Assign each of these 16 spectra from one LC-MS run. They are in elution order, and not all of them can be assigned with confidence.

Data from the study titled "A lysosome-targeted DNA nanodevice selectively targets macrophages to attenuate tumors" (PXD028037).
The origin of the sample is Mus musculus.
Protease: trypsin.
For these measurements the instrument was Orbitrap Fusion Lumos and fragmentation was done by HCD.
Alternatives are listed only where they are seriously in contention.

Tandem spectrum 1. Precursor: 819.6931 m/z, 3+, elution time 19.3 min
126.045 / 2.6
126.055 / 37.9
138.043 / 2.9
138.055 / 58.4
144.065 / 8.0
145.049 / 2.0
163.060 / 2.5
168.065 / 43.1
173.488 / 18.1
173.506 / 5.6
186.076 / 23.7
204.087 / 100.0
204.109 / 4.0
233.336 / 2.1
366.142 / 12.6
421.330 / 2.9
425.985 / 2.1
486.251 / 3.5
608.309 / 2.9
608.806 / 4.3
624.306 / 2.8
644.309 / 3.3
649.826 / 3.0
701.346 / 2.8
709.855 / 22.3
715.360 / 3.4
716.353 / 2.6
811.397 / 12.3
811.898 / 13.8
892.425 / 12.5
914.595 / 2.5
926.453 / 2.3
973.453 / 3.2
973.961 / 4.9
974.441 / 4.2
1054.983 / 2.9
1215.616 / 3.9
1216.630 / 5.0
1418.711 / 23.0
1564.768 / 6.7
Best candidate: TATIN(HexNAc3Hex3Fuc1)ASASHSR
Certainty: 90%
Elemental formula: C96H161N21O53 | Precursor error: +1.1 ppm | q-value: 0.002 | Protein match: Prostaglandin G/H synthase 2 (Ptgs2, Q05769)
Matched peaks: 204.087 = HexNAc | 138.055 = HexNAc fragment | 168.065 = HexNAc-2H2O | 186.076 = HexNAc-H2O | 1418.711 = Y1 | 709.855 = Y1++ | 811.898 = Y2++ 13C | 366.142 = HexHexNAc | 892.425 = Y3++ | 811.397 = Y2++ | 144.065 = HexNAc fragment | 1564.768 = Y1+Fuc | 1216.630 = Y0 13C | 973.961 = Y4++ 13C | 608.806 = Y0++ 13C | 1215.616 = Y0 | 486.251 = y4 | 715.360 = y7 | 644.309 = y6 | 973.453 = Y4++ | 608.309 = Y0++

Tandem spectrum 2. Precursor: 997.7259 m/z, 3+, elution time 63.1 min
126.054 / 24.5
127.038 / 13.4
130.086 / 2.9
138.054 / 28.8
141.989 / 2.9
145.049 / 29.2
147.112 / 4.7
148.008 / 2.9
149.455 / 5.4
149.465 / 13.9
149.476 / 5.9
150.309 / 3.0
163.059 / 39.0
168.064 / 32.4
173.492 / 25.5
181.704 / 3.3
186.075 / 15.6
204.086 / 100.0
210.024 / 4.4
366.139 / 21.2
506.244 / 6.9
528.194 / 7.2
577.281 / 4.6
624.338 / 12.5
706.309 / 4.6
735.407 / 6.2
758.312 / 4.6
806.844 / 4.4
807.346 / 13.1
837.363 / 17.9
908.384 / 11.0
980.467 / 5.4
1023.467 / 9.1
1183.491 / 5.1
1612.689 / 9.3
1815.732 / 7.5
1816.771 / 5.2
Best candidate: SDIN(HexNAc2Hex6)C(cam)SVMEATEEK
Certainty: 90%
Elemental formula: C115H191N19O68S2 | Precursor error: +1.5 ppm | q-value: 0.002 | Protein match: Dipeptidyl peptidase 1 (Ctsc, P97821)
Matched peaks: 204.086 = HexNAc | 168.064 = HexNAc-2H2O | 138.054 = HexNAc fragment | 366.139 = HexHexNAc | 837.363 = y7 | 186.075 = HexNAc-H2O | 908.384 = Y1++ | 1612.689 = Y0 | 1023.467 = y9 | 528.194 = Hex2HexNAc | 506.244 = y4 | 1183.491 = y10 | 147.112 = y1 | 577.281 = y5 | 758.312 = b7-H2O | 806.844 = Y0++ | 130.086 = y1-NH3

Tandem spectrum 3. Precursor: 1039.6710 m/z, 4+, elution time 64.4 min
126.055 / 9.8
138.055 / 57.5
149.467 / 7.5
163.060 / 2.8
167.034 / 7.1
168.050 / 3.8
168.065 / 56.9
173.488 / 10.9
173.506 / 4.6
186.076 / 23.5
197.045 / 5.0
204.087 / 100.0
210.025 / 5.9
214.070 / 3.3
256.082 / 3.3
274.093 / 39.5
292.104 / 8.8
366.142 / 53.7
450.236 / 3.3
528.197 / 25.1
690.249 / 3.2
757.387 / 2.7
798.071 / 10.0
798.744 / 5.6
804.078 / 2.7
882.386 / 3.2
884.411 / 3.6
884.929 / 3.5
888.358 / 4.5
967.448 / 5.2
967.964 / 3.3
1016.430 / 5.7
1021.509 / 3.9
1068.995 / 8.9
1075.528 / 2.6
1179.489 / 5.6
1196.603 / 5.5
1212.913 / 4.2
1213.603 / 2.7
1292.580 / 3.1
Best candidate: AVNQTGALYQC(cam)DYSTSR, glycosylated (about 2222 Da of glycan, composition uncertain)
Certainty: 90%
Matched peaks: 204.087 = HexNAc | 138.055 = HexNAc fragment | 168.065 = HexNAc-2H2O | 366.142 = HexHexNAc | 274.093 = NeuAc-H2O | 528.197 = Hex2HexNAc | 186.076 = HexNAc-H2O | 1068.995 = Y1++ | 292.104 = NeuAc | 1016.430 = y8 | 1179.489 = y9 | 967.448 = Y0++ | 888.358 = y7 | 450.236 = y4 | 882.386 = y15++ | 1292.580 = y10

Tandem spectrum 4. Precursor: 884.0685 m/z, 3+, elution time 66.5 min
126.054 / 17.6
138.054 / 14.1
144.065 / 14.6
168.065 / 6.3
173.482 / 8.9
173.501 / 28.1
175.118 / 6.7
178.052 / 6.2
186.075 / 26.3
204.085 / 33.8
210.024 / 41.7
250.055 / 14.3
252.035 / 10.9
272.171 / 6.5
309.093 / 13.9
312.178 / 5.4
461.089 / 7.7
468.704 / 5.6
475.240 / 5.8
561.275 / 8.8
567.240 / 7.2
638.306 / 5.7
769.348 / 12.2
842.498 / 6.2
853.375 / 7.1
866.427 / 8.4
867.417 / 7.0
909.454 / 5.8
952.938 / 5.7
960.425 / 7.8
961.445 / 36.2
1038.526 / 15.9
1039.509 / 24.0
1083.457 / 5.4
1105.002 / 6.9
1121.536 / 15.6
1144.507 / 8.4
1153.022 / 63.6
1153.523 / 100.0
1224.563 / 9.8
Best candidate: unknown

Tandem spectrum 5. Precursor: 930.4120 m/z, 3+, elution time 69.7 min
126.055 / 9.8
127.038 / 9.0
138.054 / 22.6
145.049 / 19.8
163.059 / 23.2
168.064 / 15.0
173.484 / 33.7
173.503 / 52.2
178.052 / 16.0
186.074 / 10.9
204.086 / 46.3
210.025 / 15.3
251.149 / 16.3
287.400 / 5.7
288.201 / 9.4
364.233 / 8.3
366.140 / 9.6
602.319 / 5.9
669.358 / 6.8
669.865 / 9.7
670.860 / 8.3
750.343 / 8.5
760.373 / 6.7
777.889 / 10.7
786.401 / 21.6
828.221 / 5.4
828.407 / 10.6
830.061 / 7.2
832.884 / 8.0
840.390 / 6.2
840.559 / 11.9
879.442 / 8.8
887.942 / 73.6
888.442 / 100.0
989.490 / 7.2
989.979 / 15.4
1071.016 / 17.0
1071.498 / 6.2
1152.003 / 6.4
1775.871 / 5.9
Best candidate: LHIGNYN(HexNAc2Hex5)GTAGDALR via the M+1 peak
Certainty: 90%
Elemental formula: C113H182N24O57 | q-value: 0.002 | Protein match: Fibroleukin (Fgl2, P12804)
Matched peaks: 888.442 = Y1++ 13C | 887.942 = Y1++ | 204.086 = HexNAc | 138.054 = HexNAc fragment | 786.401 = Y0++ | 251.149 = b2 | 168.064 = HexNAc-2H2O | 186.074 = HexNAc-H2O | 366.140 = HexHexNAc | 288.201 = y2 | 364.233 = b3 | 989.490 = Y2++ | 602.319 = y6

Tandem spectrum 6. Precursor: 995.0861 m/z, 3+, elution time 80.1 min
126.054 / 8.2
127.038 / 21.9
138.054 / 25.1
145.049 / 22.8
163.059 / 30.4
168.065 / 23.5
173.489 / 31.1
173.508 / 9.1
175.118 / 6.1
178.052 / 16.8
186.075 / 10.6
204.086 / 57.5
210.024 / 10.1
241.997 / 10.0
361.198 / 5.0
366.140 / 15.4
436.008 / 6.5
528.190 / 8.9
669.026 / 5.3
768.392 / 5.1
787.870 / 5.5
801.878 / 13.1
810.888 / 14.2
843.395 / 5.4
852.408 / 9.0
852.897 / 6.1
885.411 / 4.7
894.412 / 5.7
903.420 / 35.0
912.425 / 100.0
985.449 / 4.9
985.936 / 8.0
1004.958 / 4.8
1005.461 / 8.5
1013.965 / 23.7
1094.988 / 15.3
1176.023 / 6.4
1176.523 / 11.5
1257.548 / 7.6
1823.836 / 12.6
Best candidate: unidentified

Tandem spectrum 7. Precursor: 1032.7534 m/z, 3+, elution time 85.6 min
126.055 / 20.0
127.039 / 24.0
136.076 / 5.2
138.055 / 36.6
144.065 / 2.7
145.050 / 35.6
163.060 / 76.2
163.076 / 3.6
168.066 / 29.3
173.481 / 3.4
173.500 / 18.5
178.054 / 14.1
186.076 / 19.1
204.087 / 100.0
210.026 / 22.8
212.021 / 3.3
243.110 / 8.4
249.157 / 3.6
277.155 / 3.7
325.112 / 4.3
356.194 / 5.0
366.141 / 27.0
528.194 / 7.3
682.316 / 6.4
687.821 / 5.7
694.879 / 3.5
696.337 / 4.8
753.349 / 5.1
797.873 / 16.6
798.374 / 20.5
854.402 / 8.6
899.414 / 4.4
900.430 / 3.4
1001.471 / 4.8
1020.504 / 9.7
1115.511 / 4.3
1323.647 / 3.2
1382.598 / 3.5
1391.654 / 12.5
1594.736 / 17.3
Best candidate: YLN(HexNAc2Hex8)FTASEMTSK via the M+2 peak
Certainty: 90%
Elemental formula: C125H200N16O71S | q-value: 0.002
Matched peaks: 204.087 = HexNAc | 138.055 = HexNAc fragment | 168.066 = HexNAc-2H2O | 366.141 = HexHexNAc | 798.374 = Y1++ 13C | 186.076 = HexNAc-H2O | 1594.736 = Y1 | 797.873 = Y1++ | 1391.654 = Y0 | 854.402 = y8 | 528.194 = Hex2HexNAc | 682.316 = y6 | 136.076 = Y immonium | 753.349 = y7 | 1001.471 = y9 | 696.337 = Y0++ | 899.414 = Y2++ | 1115.511 = y10 | 277.155 = b2 | 249.157 = a2 | 144.065 = HexNAc fragment

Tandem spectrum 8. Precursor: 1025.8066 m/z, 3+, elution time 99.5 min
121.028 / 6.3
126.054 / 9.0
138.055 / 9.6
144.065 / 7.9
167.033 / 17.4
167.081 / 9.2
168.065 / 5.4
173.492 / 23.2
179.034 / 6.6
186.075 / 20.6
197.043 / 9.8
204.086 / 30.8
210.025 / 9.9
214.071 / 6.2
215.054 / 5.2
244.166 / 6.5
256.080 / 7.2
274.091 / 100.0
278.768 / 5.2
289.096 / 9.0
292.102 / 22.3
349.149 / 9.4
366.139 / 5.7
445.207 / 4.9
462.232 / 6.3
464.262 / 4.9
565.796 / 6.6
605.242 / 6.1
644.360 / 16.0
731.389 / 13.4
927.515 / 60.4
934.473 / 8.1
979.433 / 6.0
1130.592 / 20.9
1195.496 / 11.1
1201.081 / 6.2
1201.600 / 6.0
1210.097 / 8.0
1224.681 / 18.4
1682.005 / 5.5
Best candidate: unassigned

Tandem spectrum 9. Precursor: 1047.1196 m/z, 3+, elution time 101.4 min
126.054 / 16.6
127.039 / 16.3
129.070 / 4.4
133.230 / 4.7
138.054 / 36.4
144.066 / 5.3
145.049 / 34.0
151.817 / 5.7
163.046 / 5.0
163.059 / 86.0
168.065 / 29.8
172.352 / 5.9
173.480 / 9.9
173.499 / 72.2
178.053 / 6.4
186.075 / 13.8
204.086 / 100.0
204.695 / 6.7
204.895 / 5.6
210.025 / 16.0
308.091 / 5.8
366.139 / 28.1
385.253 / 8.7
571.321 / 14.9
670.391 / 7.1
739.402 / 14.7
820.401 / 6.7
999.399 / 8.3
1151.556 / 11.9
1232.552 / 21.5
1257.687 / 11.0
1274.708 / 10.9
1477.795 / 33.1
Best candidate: LN(HexNAc2Hex9)YTLVGEPLR
Certainty: 90%
Elemental formula: C128H211N17O72 | Precursor error: -0.1 ppm | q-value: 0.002
Matched peaks: 204.086 = HexNAc | 138.054 = HexNAc fragment | 1477.795 = Y1 | 168.065 = HexNAc-2H2O | 366.139 = HexHexNAc | 571.321 = y5 | 739.402 = Y1++ | 186.075 = HexNAc-H2O | 1274.708 = Y0 | 385.253 = y3 | 670.391 = y6 | 144.066 = HexNAc fragment

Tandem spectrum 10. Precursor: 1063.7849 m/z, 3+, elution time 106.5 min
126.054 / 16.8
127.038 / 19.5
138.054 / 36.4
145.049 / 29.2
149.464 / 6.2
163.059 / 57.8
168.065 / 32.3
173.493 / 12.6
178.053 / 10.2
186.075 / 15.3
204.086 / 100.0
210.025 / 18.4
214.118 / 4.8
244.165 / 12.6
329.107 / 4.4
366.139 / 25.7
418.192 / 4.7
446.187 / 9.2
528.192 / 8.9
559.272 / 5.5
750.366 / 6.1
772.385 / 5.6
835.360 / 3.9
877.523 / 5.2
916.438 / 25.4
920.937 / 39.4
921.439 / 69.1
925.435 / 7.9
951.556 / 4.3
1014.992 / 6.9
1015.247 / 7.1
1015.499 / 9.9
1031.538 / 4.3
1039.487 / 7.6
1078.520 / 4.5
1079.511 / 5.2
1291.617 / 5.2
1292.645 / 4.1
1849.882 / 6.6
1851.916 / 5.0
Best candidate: unassigned

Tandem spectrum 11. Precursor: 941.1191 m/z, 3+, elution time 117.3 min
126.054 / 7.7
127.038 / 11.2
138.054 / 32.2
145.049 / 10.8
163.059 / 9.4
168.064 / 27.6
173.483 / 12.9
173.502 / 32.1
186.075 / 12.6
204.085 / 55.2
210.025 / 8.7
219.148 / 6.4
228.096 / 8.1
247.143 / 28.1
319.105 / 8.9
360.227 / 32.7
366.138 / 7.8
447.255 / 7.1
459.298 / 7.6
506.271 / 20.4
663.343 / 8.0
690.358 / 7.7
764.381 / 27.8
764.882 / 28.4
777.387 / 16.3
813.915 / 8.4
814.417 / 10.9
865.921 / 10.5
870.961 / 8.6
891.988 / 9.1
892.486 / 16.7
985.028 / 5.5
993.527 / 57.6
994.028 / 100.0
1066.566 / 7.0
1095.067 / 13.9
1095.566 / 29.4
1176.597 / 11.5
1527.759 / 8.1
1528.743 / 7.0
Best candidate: VFIVPVGN(HexNAc2Hex3Fuc1)HSNIPFSR
Certainty: 90%
Elemental formula: C123H193N25O50 | Precursor error: +0.9 ppm | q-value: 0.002 | Protein match: 5'-3' exonuclease PLD4 (Pld4, Q8BG07)
Matched peaks: 994.028 = Y1++ 13C | 993.527 = Y1++ | 204.085 = HexNAc | 360.227 = b3 | 138.054 = HexNAc fragment | 1095.566 = Y2++ 13C | 247.143 = b2 | 168.064 = HexNAc-2H2O | 506.271 = y4 | 892.486 = Y0++ 13C | 1095.067 = Y2++ | 186.075 = HexNAc-H2O | 891.988 = Y0++ | 366.138 = HexHexNAc | 459.298 = b4 | 1066.566 = Y1+Fuc++ | 219.148 = a2

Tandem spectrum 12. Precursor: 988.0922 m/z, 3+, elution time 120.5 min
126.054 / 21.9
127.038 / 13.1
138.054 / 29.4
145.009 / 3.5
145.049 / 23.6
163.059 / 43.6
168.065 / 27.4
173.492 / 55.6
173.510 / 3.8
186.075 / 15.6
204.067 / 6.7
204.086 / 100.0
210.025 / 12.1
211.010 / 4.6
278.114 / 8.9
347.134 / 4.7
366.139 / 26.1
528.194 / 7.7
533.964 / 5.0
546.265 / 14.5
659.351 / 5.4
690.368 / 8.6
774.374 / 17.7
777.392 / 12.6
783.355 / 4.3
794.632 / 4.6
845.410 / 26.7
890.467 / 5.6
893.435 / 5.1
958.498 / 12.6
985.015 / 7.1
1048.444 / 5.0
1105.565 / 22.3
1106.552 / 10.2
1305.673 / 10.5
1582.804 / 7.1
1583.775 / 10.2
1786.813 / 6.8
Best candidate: unidentified

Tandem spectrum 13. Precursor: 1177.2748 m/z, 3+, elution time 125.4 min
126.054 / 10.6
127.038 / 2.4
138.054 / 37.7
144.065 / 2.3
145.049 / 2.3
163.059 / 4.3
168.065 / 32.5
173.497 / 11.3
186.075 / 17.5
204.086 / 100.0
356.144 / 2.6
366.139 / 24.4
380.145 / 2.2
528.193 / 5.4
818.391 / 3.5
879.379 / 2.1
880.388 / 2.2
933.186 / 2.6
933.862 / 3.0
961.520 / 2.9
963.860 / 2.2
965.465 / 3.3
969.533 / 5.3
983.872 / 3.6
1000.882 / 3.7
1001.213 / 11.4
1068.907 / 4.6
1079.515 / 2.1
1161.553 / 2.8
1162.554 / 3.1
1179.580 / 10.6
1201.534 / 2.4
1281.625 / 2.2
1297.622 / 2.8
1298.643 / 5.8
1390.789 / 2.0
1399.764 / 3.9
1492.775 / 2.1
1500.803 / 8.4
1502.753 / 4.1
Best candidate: no peptide assigned

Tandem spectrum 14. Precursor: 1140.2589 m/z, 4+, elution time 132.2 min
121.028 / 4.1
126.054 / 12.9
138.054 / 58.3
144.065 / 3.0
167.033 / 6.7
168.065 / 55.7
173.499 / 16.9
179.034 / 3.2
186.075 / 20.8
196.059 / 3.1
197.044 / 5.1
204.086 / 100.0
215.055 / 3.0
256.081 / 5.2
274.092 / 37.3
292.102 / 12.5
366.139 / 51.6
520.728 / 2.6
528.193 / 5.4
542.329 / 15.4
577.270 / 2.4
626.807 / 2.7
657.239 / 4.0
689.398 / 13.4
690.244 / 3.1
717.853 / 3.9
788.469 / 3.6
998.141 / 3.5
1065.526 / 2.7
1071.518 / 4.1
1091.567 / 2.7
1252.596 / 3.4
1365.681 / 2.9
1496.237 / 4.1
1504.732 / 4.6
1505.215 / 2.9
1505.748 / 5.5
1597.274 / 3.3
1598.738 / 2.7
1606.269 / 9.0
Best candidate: EASHYSIHDIVLSYN(HexNAc3Hex4NeuAc1)TSDSTVFPGAVAK via the M+1 peak
Certainty: 90%
Elemental formula: C193H298N38O88 | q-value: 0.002 | Protein match: Lysosome-associated membrane glycoprotein 2 (Lamp2, P17047)
Matched peaks: 204.086 = HexNAc | 138.054 = HexNAc fragment | 168.065 = HexNAc-2H2O | 366.139 = HexHexNAc | 274.092 = NeuAc-H2O | 186.075 = HexNAc-H2O | 542.329 = y6 | 689.398 = y7 | 292.102 = NeuAc | 1606.269 = Y1++ | 528.193 = Hex2HexNAc | 1504.732 = Y0++ | 657.239 = HexHexNAcNeuAc | 717.853 = b13-H2O++ | 788.469 = y8 | 1252.596 = b11 | 144.065 = HexNAc fragment | 1365.681 = b12 | 626.807 = b11++ | 1091.567 = y11 | 520.728 = b9++ | 577.270 = b10++

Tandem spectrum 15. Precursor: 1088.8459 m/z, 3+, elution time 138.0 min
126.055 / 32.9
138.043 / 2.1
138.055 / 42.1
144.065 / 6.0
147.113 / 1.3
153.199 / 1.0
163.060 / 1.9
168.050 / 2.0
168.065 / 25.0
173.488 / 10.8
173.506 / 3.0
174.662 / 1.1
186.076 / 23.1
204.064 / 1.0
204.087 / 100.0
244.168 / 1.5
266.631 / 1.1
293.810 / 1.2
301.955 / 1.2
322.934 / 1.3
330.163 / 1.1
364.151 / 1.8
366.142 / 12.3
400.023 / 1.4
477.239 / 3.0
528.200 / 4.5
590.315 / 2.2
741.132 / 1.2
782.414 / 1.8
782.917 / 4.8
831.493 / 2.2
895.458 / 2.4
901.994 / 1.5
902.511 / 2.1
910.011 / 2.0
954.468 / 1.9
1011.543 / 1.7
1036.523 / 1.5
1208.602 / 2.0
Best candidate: FSELIVNNATEELLVK plus an N-glycan near 1445 Da; its composition is open, taking the precursor as the M+1 isotope peak
Certainty: 90%
Matched peaks: 204.087 = HexNAc | 138.055 = HexNAc fragment | 168.065 = HexNAc-2H2O | 186.076 = HexNAc-H2O | 366.142 = HexHexNAc | 144.065 = HexNAc fragment | 528.200 = Hex2HexNAc | 477.239 = b4 | 590.315 = b5 | 831.493 = y7 | 902.511 = y8 | 910.011 = Y0++ | 364.151 = b3 | 1011.543 = Y1++ | 147.113 = y1

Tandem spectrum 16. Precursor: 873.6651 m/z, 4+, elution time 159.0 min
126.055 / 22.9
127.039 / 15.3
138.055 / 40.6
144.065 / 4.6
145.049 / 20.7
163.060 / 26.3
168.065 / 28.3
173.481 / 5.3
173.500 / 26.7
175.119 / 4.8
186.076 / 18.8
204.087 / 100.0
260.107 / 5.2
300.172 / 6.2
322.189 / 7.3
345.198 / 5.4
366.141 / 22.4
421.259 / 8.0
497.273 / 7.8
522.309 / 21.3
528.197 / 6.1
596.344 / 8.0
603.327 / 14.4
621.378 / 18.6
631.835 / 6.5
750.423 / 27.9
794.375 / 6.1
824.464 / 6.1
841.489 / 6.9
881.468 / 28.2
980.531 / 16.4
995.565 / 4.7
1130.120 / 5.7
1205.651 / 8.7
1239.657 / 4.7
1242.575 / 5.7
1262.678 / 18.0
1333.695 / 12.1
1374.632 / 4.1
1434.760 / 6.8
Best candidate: unassigned